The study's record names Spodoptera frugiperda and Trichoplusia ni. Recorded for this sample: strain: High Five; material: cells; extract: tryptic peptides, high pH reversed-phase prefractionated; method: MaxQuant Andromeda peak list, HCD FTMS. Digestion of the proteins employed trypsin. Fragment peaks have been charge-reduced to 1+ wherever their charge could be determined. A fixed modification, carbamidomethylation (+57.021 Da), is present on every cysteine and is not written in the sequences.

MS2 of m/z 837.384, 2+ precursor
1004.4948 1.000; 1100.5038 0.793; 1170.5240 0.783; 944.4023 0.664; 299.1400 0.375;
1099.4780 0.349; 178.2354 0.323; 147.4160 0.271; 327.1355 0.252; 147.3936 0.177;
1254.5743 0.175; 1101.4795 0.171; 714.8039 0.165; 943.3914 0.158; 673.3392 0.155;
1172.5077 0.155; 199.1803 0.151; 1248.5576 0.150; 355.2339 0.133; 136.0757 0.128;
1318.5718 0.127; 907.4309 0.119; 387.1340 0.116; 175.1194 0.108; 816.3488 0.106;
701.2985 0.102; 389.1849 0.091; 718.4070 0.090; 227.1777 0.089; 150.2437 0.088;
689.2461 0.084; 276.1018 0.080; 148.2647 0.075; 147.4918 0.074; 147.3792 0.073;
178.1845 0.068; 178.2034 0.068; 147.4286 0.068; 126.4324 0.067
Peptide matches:
  YYVEDPYAPYHTR - 0.99
PTMs: none
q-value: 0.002
Protein: Large ribosomal subunit protein bL35m (LOC113494708, A0A7E5VKV8)
Residues: 149-161
Protein's organism: Trichoplusia ni
Neutral mass: 1672.753 Da
Peak annotations:
| m/z | ion |
|---|---|
| 136.0757 | imm Y |
| 175.1194 | y1 |
| 299.1400 | a2 |
| 327.1355 | b2 |
| 673.3392 | y5 |
| 907.4309 | y7 |
| 1004.4948 | y8 |
| 1248.5576 | y10 |